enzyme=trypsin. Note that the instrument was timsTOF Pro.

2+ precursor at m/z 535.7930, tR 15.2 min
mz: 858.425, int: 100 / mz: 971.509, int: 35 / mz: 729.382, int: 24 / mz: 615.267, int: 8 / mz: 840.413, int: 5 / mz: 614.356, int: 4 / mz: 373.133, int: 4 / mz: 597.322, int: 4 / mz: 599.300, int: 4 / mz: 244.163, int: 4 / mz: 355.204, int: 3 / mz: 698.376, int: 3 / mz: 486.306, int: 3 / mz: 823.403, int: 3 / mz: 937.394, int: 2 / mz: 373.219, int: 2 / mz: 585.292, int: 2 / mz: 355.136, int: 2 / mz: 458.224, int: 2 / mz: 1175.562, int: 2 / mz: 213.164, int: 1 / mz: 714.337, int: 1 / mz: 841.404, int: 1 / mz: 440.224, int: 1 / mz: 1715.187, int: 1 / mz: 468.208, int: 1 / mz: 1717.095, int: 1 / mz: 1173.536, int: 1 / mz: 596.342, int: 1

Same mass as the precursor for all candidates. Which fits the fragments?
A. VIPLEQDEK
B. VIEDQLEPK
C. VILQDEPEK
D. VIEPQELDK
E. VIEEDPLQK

Candidate B.

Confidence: 99%
Peak annotations:
858.425 y7
971.509 y8
729.382 y6
840.413 y7-H2O
614.356 y5
597.322 y5-NH3
698.376 b6
585.292 b5
213.164 b2
841.404 y7-NH3
596.342 y5-H2O